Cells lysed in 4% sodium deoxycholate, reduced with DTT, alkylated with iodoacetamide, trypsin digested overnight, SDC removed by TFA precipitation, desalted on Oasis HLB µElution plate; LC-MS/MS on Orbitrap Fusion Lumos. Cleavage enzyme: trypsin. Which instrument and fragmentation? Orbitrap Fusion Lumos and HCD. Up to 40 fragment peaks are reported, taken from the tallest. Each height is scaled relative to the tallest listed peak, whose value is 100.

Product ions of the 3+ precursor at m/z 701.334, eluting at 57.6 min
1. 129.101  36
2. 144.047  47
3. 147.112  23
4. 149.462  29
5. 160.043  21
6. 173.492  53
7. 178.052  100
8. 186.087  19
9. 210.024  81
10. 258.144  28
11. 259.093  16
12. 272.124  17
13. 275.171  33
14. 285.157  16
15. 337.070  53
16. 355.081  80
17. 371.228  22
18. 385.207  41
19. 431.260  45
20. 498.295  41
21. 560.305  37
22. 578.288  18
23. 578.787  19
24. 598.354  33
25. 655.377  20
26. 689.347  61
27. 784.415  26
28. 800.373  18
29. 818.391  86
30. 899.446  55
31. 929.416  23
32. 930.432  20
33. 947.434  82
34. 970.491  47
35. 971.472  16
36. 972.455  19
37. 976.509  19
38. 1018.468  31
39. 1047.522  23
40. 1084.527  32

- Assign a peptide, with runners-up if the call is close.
  * KELGGLGEDANAEEEEGVQK (99%)

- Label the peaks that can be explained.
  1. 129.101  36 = y1-H2O
2. 144.047  47 = ?
3. 147.112  23 = y1
4. 149.462  29 = ?
5. 160.043  21 = ?
6. 173.492  53 = ?
7. 178.052  100 = ?
8. 186.087  19 = internal AN
9. 210.024  81 = ?
10. 258.144  28 = b2
11. 259.093  16 = internal EE
12. 272.124  17 = ?
13. 275.171  33 = y2
14. 285.157  16 = internal GVQ
15. 337.070  53 = ?
16. 355.081  80 = ?
17. 371.228  22 = b3
18. 385.207  41 = ?
19. 431.260  45 = y4
20. 498.295  41 = ?
21. 560.305  37 = y5
22. 578.288  18 = b12++
23. 578.787  19 = b12++ M+1
24. 598.354  33 = b6
25. 655.377  20 = b7
26. 689.347  61 = y6
27. 784.415  26 = b8
28. 800.373  18 = y7-H2O
29. 818.391  86 = y7
30. 899.446  55 = b9
31. 929.416  23 = y8-H2O
32. 930.432  20 = ?
33. 947.434  82 = y8
34. 970.491  47 = b10
35. 971.472  16 = ?
36. 972.455  19 = ?
37. 976.509  19 = ?
38. 1018.468  31 = y9
39. 1047.522  23 = ?
40. 1084.527  32 = b11

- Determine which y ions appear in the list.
  y1, y2, y4, y5, y6, y7, y8 and y9.

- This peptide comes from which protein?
  Protein canopy homolog 3 (Cnpy3, Q9DAU1), residues 245 to 264.

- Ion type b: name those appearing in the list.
  b2, b3, b6, b7, b8, b9, b10, b11 and b12.